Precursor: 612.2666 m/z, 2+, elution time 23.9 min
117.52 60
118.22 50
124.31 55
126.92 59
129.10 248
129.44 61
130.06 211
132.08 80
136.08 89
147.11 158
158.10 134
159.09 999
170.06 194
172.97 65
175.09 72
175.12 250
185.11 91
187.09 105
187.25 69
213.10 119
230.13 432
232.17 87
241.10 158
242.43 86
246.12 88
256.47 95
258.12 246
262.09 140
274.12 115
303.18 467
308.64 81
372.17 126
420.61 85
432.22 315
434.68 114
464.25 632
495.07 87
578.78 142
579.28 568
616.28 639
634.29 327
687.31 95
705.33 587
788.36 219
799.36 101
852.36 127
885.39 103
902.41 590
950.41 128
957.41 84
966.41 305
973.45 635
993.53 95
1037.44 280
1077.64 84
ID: WANM[+15.9949]AW[+15.9949]EQR, probability 0.90
Elemental formula: C53H74N16O16S | Theoretical neutral mass: 1222.5189 Da | Mass error: -0.2 ppm | Cleavages seen: 8 of 8 | Species: Flavobacterium johnsoniae | Precursor neutral mass: 1222.519 Da | Order not fixed by the main ion series: none
Ions assigned:
117.52 60 ?
118.22 50 ?
124.31 55 ?
126.92 59 ?
129.10 248 ?
129.44 61 ?
130.06 211 ?
132.08 80 ?
136.08 89 ?
147.11 158 ?
158.10 134 ?
159.09 999 imm W
170.06 194 ?
172.97 65 ?
175.09 72 ?
175.12 250 y1
185.11 91 ?
187.09 105 ?
187.25 69 ?
213.10 119 ?
230.13 432 a2
232.17 87 ?
241.10 158 ?
242.43 86 ?
246.12 88 int AW[+15.9949]-CO
256.47 95 ?
258.12 246 b2
262.09 140 int NM[+15.9949]
274.12 115 int AW[+15.9949]
303.18 467 y2
308.64 81 y4-H2O++
372.17 126 b3
420.61 85 ?
432.22 315 y3
434.68 114 ?
464.25 632 ?
495.07 87 ?
578.78 142 ?
579.28 568 ?
616.28 639 y4-H2O
634.29 327 y4
687.31 95 y5-H2O
705.33 587 y5
788.36 219 y6-CH4SO
799.36 101 ?
852.36 127 y6
885.39 103 ?
902.41 590 y7-CH4SO
950.41 128 ?
957.41 84 ?
966.41 305 y7
973.45 635 y8-CH4SO
993.53 95 ?
1037.44 280 y8
1077.64 84 ?

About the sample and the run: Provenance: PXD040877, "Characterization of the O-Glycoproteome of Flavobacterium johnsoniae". The sample derives from Flavobacterium johnsoniae UW101. Sample conditions: strain: UW101; extract: SDS-PAGE gel bands, trypsin digest. Peptides were produced with trypsin as the protease. Note that the instrument was Orbitrap Fusion Lumos.